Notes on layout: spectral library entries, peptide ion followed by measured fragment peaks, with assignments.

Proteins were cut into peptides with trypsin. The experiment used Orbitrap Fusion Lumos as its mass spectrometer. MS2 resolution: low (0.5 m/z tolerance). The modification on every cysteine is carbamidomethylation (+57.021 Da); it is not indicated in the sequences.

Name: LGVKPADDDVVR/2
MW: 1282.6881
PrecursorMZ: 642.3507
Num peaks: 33
228.20 3
270.27 1 b3
373.28 3 y3
398.30 1 b4
443.72 4 y8(2+)
486.35 2
488.44 3 y4
499.41 2
508.02 14 y9(2+)
552.09 2
557.58 1
582.35 1
585.98 4 y11(2+)
590.52 2
603.33 5 y5
624.47 3
633.54 3 precursor-18(2+)
681.36 2
718.42 2 y6
741.45 2
789.45 5 y7
803.47 2
821.51 2
855.58 2
868.50 1 y8-18
886.49 100 y8
911.60 2 b9
925.43 1
993.60 1
1010.65 1
1014.55 7 y9
1109.70 1
1113.70 1
Match confidence: 0.99

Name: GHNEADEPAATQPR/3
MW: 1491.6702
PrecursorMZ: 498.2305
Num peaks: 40
169.09 4
195.16 5 b2
245.09 5
255.10 6
272.26 10 y2
309.15 5 b3
354.37 5
361.85 10 y7-18(2+)
370.85 61 y7(2+)
377.40 6 b7(2+)
400.28 10 y3
402.84 4
416.53 4
425.81 14 b8(2+)
438.22 11 b4
452.46 4
461.29 5 b9(2+)
468.94 6
480.92 6
489.96 6
491.20 4
501.32 43 y4
509.28 14 b5
554.39 9 y5-18
572.38 98 y5
589.33 6
606.30 11 b6-18
624.30 48 b6
643.40 76 y6
718.22 7
722.44 7 y7-18
725.32 13 a7
735.29 18 b7-18
736.33 6
740.47 60 y7
753.28 100 b7
779.32 5
868.50 4
903.39 4 b9-18
921.36 10 b9
Match confidence: 0.99

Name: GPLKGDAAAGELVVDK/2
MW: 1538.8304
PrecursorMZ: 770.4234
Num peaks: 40
154.99 10
262.21 14 y2
268.21 11 b3
361.22 18 y3
396.27 6 b4
453.26 6 b5
460.31 7 y4
484.38 12 b11(2+)
541.05 12 b12(2+)
559.14 11
568.26 8 b6
573.33 9
637.07 41 y13(2+)
639.37 7 b7
671.10 8
680.23 8
685.48 8 y6-17
692.50 5 b8-18
709.15 5
710.54 9 b8
726.50 6
740.57 7
752.44 9
759.47 14 y7
761.66 12 precursor-18(2+)
781.49 12 b9
784.46 7
830.58 13 y8
901.64 15 y9
967.62 26 b11
972.68 11 y10
1080.69 22 b12
1087.67 17 y11
1126.73 6 y12-18
1144.66 100 y12
1179.72 29 b13
1272.78 21 y13
1278.78 13 b14
1385.97 14 y14
1393.83 9 b15
Match confidence: 0.99

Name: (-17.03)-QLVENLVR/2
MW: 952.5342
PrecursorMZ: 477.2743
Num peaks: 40
175.20 13 y1
197.08 7 a2
201.12 7
244.28 6
274.21 14 y2
296.15 11 a3
324.25 10 b3
356.41 9
365.46 10 y6(2+)
381.04 6
387.30 15 y3
406.17 12
415.36 7
431.29 8
433.43 10
441.41 10
449.12 11
455.54 7
459.10 26
460.08 18
467.30 6
469.10 6
494.98 6
495.72 8
501.34 50 y4
573.40 6
601.32 9
612.41 25 y5-18
613.34 15
614.35 9
623.41 9
630.41 100 y5
641.40 11
680.43 17 b6
714.43 11
725.37 6
729.50 14 y6
740.44 6
752.41 10
839.49 13
Match confidence: 0.99

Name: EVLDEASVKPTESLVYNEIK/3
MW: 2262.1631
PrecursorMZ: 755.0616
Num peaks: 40
201.15 22 a2
229.17 17 b2
316.20 6
358.32 7
439.25 8 b4-18
484.24 7
503.35 9 y4
528.24 7
543.26 7
597.48 8
635.56 11
642.44 8
647.04 9 y11(2+)
666.36 30 y5
701.91 6 y12-18(2+)
710.76 23 y12(2+)
711.55 10
726.52 7 b7-18
737.41 12
765.47 28 y6
804.27 15 y14(2+)
839.71 22 y15(2+)
845.55 6
874.53 8
878.57 8 y7
895.69 11
904.26 26 y16(2+)
932.48 11
952.94 10
961.79 55 y17(2+)
965.68 17 y8
1009.24 7 y18-18(2+)
1018.74 44
1094.67 6 y9
1134.64 23
1195.69 7 y10
1274.73 10 y11-18
1292.74 100 y11
1338.68 6
1420.86 21 y12
Match confidence: 0.99